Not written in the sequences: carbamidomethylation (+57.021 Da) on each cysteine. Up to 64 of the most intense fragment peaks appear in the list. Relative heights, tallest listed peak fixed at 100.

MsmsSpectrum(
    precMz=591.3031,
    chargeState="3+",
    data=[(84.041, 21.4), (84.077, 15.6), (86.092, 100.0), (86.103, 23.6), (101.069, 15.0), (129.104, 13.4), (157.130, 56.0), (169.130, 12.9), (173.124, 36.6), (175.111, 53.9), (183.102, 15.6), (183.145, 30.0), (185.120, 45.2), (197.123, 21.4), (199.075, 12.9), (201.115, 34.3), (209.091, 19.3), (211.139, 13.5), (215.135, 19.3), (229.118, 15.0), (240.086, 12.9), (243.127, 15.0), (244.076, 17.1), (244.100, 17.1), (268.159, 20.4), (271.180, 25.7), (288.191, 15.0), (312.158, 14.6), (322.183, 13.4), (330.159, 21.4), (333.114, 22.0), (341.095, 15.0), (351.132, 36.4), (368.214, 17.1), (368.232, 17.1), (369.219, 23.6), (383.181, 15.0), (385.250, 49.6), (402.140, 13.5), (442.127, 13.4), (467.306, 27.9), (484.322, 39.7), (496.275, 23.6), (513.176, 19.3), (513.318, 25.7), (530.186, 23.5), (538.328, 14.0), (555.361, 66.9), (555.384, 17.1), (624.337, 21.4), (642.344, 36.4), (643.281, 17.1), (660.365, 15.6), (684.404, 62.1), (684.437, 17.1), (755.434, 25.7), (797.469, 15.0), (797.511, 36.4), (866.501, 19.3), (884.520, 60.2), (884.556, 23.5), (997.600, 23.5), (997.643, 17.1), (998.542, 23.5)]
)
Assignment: QSCTALIDQLEQPIR
Estimated confidence: 90%
Molecular formula: C74H126N22O26S; Precursor mass error: -3.4 ppm; Share of listed intensity explained: 19%; Cleavages seen: 5 of 14; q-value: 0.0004; Protein: Succinate dehydrogenase iron-sulfur subunit (sdhB, P08066); Location: 82-96; Species: Bacillus subtilis; Neutral mass: 1770.887 Da; Order not shown by the fragments: Q1-I7, D8-Q9, P13-R15
Fragment ions: 385.250 -> y3, 513.318 -> y4, 642.344 -> y5, 755.434 -> y6, 998.542 -> y8, 271.180 -> y2-NH3, 368.232 -> y3-NH3, 496.275 -> y4-NH3, 624.337 -> y5-H2O, 369.219 -> y6-H2O++, 643.281 -> b6-H2O, 101.069 -> a1

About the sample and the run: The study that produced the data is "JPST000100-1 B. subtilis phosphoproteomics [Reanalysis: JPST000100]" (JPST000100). organism=Bacillus subtilis. The protein sample was treated with trypsin for digestion. Spectra from TripleTOF 5600.